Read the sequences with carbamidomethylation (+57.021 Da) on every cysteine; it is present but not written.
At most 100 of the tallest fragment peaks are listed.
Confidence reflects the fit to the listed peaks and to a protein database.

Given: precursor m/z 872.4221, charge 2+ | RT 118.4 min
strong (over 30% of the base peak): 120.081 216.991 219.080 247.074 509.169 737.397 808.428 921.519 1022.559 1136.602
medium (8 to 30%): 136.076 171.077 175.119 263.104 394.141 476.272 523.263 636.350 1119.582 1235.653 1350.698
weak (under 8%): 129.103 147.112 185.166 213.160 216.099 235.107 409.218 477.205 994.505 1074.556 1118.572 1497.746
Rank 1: DMFDVNTLATINFSR
Confidence: 0.99
Modified residues: none
Precursor mass error: -0.1 ppm
Matched intensity: 83%
Cleavages seen: 12 of 14
From protein: SDR family oxidoreductase (IGS65_001305, A0AAX1K2Z7)
Observed mass: 1742.830 Da
Stretches of unproven order: D1-M2, F13-S14
Interpreted peaks:
175.119,y1 +R
409.218,y3 +FS
523.263,y4 +N
636.350,y5 +I
737.397,y6 +T
808.428,y7 +A
921.519,y8 +L
1022.559,y9 +T
1136.602,y10 +N
1235.653,y11 +V
1350.698,y12 +D
1497.746,y13 +F
247.074,b2 +DM
394.141,b3 +F
509.169,b4 +D
1119.582,y10-NH3
219.080,a2
216.099,internal-NT
235.107,internal-FS
263.104,internal-FD
120.081,Imm-F

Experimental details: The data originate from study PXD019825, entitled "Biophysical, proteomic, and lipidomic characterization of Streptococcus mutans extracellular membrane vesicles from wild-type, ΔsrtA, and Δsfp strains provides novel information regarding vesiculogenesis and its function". Species of origin: Streptococcus mutans serotype C. Conditions of this sample: material: cytoplasmic membrane; medium: Terleckyj defined medium; genotype: sfp deletion. The protease here was trypsin. Data were collected on Q Exactive HF.